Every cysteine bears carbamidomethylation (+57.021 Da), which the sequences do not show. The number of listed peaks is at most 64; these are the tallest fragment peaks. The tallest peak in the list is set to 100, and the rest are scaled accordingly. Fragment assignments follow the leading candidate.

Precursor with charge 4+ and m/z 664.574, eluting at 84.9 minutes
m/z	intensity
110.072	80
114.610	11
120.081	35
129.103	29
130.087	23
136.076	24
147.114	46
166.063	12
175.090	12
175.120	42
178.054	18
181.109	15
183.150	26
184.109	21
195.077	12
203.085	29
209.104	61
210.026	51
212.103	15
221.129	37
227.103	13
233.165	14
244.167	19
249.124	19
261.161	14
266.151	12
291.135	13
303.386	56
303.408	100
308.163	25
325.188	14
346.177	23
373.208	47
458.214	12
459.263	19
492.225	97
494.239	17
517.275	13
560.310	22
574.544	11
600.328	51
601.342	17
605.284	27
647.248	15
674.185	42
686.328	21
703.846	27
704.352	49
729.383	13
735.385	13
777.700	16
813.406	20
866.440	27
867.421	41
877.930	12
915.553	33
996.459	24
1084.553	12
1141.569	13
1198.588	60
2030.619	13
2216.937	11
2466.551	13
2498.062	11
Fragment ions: 110.072 -> imm H, 373.208 -> y3, 147.114 -> y1, 120.081 -> imm F, 129.103 -> y1-H2O, 866.440 -> y7, 308.163 -> b3-NH3, 136.076 -> imm Y, 130.087 -> y1-NH3, 184.109 -> a2, 813.406 -> y14^2, 494.239 -> int HLNE, 777.700 -> y19^3, 212.103 -> b2, 325.188 -> b3, 729.383 -> y6, 195.077 -> b2-NH3, 1084.553 -> y9-H2O, 877.930 -> y15^2
Proposed peptide: NPLFEYHEVEGTHHVHLNEPEK
Match confidence: fairly high
Competing matches: nothing close
Mods: none; Chemical formula: C119H171N33O37; Theoretical neutral mass: 2654.2514 Da; Explained intensity: 28%; Bonds covered: 8 of 21; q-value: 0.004; Taxon: Drosophila melanogaster; Measured neutral mass: 2654.267 Da
Probably mixed in: MAMEYVGNMQR [z=2] - 175.120 -> y1, 203.085 -> b2, 605.284 -> y5, 704.352 -> y6, 867.421 -> y7, 996.459 -> y8

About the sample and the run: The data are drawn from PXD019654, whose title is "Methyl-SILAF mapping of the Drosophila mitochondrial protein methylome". The sample originates from Drosophila melanogaster. The peptides result from digestion with trypsin. How were the ions fragmented? By HCD.